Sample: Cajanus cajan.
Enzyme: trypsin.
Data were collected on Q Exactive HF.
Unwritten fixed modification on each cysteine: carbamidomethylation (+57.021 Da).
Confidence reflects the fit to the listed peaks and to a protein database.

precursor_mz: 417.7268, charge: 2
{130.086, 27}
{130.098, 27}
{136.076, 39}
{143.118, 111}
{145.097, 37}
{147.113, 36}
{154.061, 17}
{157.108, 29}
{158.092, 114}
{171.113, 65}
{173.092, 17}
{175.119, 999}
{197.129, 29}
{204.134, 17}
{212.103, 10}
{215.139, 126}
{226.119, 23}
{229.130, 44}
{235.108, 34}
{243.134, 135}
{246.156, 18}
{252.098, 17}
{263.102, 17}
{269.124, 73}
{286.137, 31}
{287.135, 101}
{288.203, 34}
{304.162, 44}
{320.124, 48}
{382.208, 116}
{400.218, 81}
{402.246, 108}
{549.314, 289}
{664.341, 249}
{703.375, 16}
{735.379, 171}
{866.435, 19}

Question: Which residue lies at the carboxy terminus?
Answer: R = arginine.

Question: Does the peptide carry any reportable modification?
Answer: Negative.

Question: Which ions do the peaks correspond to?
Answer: 143.118 a2 | 157.108 y1-18 | 158.092 y1-17 | 171.113 b2 | 175.119 y1 | 229.130 y2-17 | 235.108 int. DF-28 | 246.156 y2 | 263.102 int. DF | 286.137 b3 | 320.124 int. DFG | 402.246 y4 | 549.314 y5 | 664.341 y6 | 735.379 y7

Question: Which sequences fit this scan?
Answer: {"VADFGVAR": "99%"}

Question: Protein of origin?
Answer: non-specific serine/threonine protein kinase (KK1_007504, A0A151U6G2), residues 450 to 457 (shared; other genes: 4).